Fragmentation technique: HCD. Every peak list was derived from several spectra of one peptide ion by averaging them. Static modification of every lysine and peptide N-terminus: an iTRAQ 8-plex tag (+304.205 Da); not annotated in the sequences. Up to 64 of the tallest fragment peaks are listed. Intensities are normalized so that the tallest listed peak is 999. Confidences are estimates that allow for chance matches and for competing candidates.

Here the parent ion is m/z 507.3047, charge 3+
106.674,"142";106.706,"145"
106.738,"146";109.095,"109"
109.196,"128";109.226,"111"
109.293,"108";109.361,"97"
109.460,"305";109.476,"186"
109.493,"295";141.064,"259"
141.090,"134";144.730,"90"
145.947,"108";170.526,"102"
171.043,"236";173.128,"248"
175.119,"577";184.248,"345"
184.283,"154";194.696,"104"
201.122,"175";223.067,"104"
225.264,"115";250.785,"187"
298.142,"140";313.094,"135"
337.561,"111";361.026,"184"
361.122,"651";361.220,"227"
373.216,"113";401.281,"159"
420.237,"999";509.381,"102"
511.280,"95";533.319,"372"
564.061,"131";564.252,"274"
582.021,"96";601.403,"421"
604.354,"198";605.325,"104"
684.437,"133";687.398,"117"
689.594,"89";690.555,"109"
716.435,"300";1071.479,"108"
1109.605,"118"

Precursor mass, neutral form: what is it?
Computed: 1518.892 Da. Method: (m/z − 1.00728) × 3.

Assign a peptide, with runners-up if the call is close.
{"DLATVDSILLR": 0.99}

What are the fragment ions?
y1 = 175.119, y3 = 401.281, b1 = 420.237, b2 = 533.319, y5 = 601.403, b3 = 604.354, b4-H2O = 687.398, y6 = 716.435

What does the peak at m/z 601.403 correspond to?
m/z 601.403, ion y5, the last 5 residues (SILLR), charge 1+.

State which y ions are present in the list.
y1, y3, y5 and y6.

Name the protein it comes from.
4-hydroxy-3-methylbut-2-en-1-yl diphosphate synthase (ferredoxin), chloroplastic (ISPG, F4K0E8), residues 445 to 455.